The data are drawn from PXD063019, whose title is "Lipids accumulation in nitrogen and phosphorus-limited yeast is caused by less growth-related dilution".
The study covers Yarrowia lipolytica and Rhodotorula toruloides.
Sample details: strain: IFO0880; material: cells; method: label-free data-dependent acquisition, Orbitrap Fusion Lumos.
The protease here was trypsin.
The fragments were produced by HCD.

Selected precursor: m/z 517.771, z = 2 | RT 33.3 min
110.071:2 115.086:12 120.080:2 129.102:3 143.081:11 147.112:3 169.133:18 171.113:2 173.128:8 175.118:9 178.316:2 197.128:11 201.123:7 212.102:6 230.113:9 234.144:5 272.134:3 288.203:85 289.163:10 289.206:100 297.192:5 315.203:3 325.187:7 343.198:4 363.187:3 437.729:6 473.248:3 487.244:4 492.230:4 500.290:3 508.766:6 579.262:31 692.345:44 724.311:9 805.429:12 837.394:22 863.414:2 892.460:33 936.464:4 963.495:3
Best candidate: AASLLSEESK - confident, 99%
Modifications: none; Formula: C43H75N11O18; Matched intensity: 40%; Bonds covered: 9 of 9; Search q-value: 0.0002; Measured neutral mass: 1033.527 Da; Peptide ends: one end was not made by the enzyme
Explained peaks: 692.345 = y6, 892.460 = y8, 579.262 = y5, 115.086 = a2, 805.429 = y7, 143.081 = b2, 230.113 = b3, 325.187 = b4-H2O, 508.766 = precursor-H2O++, 437.729 = y8-H2O++, 212.102 = b3-H2O, 234.144 = y2, 343.198 = b4, 492.230 = y4, 473.248 = y9-H2O++, 963.495 = y9, 129.102 = y1-H2O, 147.112 = y1, 315.203 = a4, 363.187 = y3